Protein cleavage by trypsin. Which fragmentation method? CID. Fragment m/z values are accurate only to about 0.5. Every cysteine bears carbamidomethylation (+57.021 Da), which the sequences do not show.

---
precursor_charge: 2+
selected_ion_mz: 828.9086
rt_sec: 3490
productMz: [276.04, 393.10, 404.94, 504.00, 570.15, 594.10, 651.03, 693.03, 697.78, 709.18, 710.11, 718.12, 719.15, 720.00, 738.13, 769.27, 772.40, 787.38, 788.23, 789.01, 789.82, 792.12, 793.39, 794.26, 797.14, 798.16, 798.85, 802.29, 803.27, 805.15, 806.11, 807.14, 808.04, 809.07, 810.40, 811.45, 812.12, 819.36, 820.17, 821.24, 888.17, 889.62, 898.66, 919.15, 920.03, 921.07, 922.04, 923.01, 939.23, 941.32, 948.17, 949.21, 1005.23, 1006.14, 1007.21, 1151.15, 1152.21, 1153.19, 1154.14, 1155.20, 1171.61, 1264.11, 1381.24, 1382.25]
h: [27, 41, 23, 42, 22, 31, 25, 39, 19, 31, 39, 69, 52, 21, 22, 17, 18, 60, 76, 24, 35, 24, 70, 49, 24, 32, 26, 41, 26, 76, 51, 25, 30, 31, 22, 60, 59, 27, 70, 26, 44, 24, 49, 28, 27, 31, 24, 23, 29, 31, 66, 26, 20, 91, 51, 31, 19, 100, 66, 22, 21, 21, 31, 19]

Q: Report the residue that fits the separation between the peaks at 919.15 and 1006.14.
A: The step is 86.99; serine (S) has residue mass 87.03 and matches it.

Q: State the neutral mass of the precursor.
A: 1655.803 Da, where the mass equals 2 times (m/z − 1.00728).

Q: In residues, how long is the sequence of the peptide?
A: It contains 14 residues.

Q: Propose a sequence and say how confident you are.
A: FQEVFSNSPEVFAR
ID confidence: 99%
Could also be: none found

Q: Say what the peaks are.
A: b2 at 276.04, y3 at 393.10, b3 at 404.94, b4 at 504.00, b5 at 651.03, y6 at 718.12, b6 at 738.13, y7 at 805.15, y7 iso1 at 806.11, y8 at 919.15, b8 at 939.23, y9 at 1006.14, y9 iso1 at 1007.21, y10 at 1153.19, y10 iso1 at 1154.14, b11 at 1264.11, y12 at 1381.24, y12 iso1 at 1382.25

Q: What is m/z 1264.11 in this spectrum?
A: m/z 1264.11: b11, the first 11 residues (FQEVFSNSPEV), charge 1+.